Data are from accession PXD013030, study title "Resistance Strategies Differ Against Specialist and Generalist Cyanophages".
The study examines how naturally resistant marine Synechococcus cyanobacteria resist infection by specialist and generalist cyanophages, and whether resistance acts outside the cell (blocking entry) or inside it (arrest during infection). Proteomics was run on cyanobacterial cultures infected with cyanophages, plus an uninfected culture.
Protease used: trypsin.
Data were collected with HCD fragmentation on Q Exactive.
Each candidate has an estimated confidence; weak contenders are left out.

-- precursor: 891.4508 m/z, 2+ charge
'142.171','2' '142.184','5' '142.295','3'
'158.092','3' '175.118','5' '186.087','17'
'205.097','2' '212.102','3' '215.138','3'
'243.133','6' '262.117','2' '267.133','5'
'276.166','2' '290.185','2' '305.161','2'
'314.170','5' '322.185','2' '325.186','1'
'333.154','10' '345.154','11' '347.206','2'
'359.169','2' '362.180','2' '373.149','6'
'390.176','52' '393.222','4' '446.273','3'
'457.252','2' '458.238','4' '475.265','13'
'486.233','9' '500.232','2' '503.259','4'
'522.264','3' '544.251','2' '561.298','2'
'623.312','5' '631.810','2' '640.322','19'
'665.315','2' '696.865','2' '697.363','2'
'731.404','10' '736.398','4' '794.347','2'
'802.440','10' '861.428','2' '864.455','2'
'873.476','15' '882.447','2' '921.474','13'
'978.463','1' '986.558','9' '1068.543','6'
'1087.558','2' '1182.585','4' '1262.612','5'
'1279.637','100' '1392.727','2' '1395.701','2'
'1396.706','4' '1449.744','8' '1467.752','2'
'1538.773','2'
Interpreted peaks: 175.118 y1 +R, 322.185 y2 +F, 393.222 y3 +A, 522.264 y4 +E, 623.312 y5 +T, 736.398 y6 +L, 864.455 y7 +Q, 921.474 y8 +G, 1068.543 y9 +F, 1182.585 y10 +N, 1279.637 y11 +P, 640.322 y11++, 1392.727 y12 +L, 696.865 y12++, 1449.744 y13 +G, 186.087 b2 +[Carbamidomethyl]-AG, 333.154 b3 +F, 390.176 b4 +G, 503.259 b5 +L, 861.428 b8 +PNF, 1262.612 y11-NH3, 631.810 y11-NH3++, 158.092 a2, 305.161 a3, 362.180 a4, 475.265 a5, 882.447 p-H2O++, 205.097 internal GF, 212.102 internal PN, 215.138 internal LT, 262.117 internal NF, 325.186 internal LPN, 359.169 internal PNF, 544.251 internal PNFGQ, 697.363 y12++ M+1
What it could be:
1) [Carbamidomethyl]-AGFGLPNFGQLTEAFR - more likely than not
Measured neutral mass: 1780.887 Da